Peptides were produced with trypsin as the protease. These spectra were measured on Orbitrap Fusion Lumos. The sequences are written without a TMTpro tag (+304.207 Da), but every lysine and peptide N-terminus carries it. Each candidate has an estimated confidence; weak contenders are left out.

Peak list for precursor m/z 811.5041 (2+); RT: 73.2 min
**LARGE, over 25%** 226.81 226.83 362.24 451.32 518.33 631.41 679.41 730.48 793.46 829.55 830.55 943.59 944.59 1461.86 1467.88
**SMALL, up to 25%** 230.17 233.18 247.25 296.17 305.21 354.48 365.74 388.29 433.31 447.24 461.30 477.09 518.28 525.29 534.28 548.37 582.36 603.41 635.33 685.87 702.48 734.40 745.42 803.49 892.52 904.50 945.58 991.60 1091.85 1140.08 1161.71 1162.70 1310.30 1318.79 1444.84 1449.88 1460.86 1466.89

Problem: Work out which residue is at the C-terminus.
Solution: The residue is lysine (K).

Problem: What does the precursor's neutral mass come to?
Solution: Computed: 1620.994 Da. Method: (m/z − 1.00728) × 2.

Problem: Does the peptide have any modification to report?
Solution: No modifications to list.

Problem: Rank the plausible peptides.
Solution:
1) GVGLVVNPMK [high, 99%]

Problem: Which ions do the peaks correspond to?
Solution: 679.41 = y3; 730.48 = b5; 631.41 = b4; 451.32 = y1; 793.46 = y4; 943.59 = b7; 829.55 = b6; 362.24 = b1; 518.33 = b3; 461.30 = b2; 892.52 = y5; 433.31 = a2; 603.41 = a4; 305.21 = intact tag; 702.48 = a5; 991.60 = y6; 582.36 = y2; 1161.71 = y8